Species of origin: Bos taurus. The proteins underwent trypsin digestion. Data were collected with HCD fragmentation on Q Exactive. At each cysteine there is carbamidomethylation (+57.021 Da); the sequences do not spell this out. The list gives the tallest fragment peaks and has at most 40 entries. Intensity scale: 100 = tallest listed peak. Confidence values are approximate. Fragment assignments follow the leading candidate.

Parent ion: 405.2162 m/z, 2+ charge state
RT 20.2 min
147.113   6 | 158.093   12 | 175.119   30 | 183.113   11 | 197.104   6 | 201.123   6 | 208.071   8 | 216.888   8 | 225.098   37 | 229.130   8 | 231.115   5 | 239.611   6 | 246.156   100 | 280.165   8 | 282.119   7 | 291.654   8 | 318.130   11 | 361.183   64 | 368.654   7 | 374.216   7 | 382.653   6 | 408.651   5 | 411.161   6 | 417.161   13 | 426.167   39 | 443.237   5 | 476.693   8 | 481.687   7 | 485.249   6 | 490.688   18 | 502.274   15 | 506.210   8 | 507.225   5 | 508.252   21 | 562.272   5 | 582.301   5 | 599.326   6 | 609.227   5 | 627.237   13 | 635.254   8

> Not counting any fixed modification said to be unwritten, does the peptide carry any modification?
Yes, this peptide has acetylation on the N-terminus.

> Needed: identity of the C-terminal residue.
The residue is arginine (R).

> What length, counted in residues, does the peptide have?
The peptide has 7 residues.

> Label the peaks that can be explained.
y1-NH3 158.093, y1 175.119, a2 183.113, y2-NH3 229.130, y2 246.156, a3 280.165, y5-NH3++ 291.654, y3 374.216, y4-NH3 485.249, y4 502.274, y5-NH3 582.301, y5 599.326

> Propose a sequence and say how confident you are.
{"(ac)-APPQQAR": 0.99}

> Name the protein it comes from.
MRN complex-interacting protein (MRNIP, Q3ZBG8), residues 2 to 8.